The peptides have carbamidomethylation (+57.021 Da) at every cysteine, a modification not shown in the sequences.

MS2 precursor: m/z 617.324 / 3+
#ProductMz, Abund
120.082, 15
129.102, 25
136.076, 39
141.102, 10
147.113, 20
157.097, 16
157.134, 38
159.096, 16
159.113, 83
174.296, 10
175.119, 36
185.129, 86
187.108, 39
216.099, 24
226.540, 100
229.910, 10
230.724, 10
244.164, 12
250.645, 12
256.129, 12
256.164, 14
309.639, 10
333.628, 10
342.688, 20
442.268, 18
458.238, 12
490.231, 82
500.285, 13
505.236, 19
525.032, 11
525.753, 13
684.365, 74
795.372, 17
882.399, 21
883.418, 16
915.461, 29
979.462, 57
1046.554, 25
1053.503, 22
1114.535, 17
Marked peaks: 175.12 [y1+] | 250.65 [y4++] | 342.69 [y6++] | 490.23 [b10-NH3++] | 500.29 [y4+] | 684.37 [y6+] | 979.46 [b10-NH3+] | 1053.50 [b11+]
Candidate sequences:
- AAM[Oxidation]LGHTLQGGIPSPLDR (60%)

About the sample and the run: The material is from Fomitopsis pinicola. Digestion was done with trypsin. The instrument used was Orbitrap Exploris 480.